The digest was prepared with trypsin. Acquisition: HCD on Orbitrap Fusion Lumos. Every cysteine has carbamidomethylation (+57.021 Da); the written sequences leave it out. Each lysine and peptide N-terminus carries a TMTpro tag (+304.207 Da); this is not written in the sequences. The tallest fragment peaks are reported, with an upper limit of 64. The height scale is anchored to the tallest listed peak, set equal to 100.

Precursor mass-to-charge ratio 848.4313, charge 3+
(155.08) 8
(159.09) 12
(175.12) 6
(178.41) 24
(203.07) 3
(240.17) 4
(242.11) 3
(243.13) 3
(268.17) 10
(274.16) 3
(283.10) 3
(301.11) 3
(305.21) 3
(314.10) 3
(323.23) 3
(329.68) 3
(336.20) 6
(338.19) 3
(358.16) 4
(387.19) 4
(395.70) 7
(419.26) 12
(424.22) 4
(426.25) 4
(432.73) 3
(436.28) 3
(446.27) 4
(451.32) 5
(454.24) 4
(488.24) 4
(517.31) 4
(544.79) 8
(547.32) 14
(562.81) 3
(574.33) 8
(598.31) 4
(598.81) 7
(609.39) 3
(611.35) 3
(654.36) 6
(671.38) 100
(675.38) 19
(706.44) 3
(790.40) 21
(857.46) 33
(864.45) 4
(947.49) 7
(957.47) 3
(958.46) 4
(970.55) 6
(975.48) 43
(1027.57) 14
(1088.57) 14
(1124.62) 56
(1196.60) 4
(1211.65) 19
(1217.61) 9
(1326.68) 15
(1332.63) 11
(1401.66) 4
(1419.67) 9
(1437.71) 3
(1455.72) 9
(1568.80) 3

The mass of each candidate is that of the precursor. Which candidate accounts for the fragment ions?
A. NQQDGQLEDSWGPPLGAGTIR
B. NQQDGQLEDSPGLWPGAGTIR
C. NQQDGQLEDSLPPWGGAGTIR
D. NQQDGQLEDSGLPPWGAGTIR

Option B: NQQDGQLEDSPGLWPGAGTIR. Matching the b and y ions to the spectrum gives 19 for A, 24 for B, 19 for C and 20 for D.

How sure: 99%
Peaks accounted for:
- 155.08: internal PG
- 159.09: imm(W)
- 175.12: y1+
- 203.07: internal DS
- 242.11: internal SPG
- 243.13: internal LE
- 268.17: internal PGL
- 301.11: internal QDG
- 305.21: tag ion
- 336.20: y7++
- 358.16: internal LED
- 419.26: b1+
- 446.27: y4+
- 454.24: internal PGLW
- 517.31: y5+
- 547.32: b2+
- 562.81: y11++
- 574.33: y6+
- 654.36: y7-NH3+
- 671.38: y7+
- 675.38: b3+
- 790.40: b4+
- 857.46: y8+
- 947.49: a6+
- 957.47: b6-H2O+
- 958.46: b6-NH3+
- 970.55: y9+
- 975.48: b6+
- 1027.57: y10+
- 1088.57: b7+
- 1124.62: y11+
- 1211.65: y12+
- 1217.61: b8+
- 1326.68: y13+
- 1332.63: b9+
- 1401.66: b10-H2O+
- 1419.67: b10+
- 1437.71: y14-H2O+
- 1455.72: y14+
- 1568.80: y15+